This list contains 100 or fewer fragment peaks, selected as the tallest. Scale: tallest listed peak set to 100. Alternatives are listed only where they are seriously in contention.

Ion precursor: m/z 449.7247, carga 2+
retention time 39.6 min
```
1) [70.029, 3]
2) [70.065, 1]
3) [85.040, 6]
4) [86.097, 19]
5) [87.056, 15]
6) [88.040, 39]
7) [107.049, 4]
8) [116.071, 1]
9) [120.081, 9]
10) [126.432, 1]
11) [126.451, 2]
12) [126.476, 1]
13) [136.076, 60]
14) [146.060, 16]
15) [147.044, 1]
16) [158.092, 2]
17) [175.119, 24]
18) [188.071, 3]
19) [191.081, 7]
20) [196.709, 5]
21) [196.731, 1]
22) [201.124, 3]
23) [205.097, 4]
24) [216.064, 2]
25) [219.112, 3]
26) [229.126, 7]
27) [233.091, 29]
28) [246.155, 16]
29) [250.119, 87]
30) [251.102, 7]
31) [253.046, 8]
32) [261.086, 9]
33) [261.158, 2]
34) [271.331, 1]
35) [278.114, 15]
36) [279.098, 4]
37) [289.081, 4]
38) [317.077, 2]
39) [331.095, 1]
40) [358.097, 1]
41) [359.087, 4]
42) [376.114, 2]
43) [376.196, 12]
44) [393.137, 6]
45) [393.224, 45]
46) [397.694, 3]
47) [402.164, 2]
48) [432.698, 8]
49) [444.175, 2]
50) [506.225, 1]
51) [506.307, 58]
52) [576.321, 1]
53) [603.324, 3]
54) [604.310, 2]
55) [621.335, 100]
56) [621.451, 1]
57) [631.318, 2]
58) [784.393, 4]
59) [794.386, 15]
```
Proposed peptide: NYDIFAR
Match confidence: very high, 99%
Formula: C41H59N11O12
Monoisotopic mass: 897.4345 Da
Mass error: +0.4 ppm
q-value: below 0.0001
Protein match: Sugar phosphate phosphatase (SMACR_08203, A0A8S8ZD29)
Precursor neutral mass: 897.435 Da
Residues the ladder does not order: none
Explained peaks:
- immonium L/I, 86.097
- a1, 87.056
- immonium D, 88.040
- immonium F, 120.081
- immonium Y, 136.076
- y1-NH3, 158.092
- y1, 175.119
- int. FA, 219.112
- y2-NH3, 229.126
- y2, 246.155
- a2, 250.119
- int. YD-CO, 251.102
- b2-NH3, 261.086
- int. IF, 261.158
- b2, 278.114
- int. YD, 279.098
- b3-NH3, 376.114
- y3-NH3, 376.196
- b3, 393.137
- y3, 393.224
- b4, 506.225
- y4, 506.307
- y5-H2O, 603.324
- y5-NH3, 604.310
- y5, 621.335
- y6, 784.393

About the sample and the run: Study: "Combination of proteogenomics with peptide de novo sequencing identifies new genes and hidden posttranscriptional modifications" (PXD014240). The specimen is from Sordaria macrospora. Sample details: strain: R19027 (wild type); genotype: wild type; genome: PRJNA391581; material: mycelium; time: 7 days; medium: BMM liquid medium; method: trypsin digestion, pH 8. Proteins were cut into peptides with trypsin.